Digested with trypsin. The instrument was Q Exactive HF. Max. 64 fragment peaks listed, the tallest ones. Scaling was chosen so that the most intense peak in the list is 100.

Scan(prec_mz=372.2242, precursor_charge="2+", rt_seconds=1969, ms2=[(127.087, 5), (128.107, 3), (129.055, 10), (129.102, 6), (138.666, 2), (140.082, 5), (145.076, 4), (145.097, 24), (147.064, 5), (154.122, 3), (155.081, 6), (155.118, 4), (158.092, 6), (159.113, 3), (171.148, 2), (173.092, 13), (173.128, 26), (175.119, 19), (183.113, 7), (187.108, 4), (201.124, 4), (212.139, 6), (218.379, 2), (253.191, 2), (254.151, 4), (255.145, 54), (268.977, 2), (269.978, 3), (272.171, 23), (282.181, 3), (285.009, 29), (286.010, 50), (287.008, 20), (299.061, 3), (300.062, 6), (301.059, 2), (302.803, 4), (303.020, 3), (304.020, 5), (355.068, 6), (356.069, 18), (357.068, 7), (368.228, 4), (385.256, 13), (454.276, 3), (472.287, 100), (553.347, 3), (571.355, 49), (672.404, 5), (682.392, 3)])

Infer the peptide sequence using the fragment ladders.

The precursor is at m/z 372.2242, its charge is 2+, and its neutral mass is 742.434 Da.

The y series goes from the C-terminus, and its starting value is water plus a proton (19.018):
y1 175.119: +156.101 = R
y2 272.171: +97.052 = P
y3 385.256: +113.085 = L/I
y4 472.287: +87.031 = S
y5 571.355: +99.068 = V
y6 672.404: +101.049 = T
Last y ion to whole peptide (MH+): 71.04 = A

Answer: the peptide is ATVSLPR, with calculated mass 742.434 Da. Telling L from I takes more than these masses.

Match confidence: confident, 99%
Fragment matches: 175.119 y1 | 272.171 y2 | 385.256 y3 | 472.287 y4 | 571.355 y5 | 672.404 y6 | 173.092 b2 | 158.092 y1-NH3 | 255.145 y2-NH3 | 368.228 y3-NH3 | 454.276 y4-H2O | 553.347 y5-H2O | 155.081 b2-H2O | 254.151 b3-H2O | 145.097 a2 | 159.113 int VS-CO | 173.128 int TV-CO | 183.113 int TV-H2O | 187.108 int VS | 201.124 int TV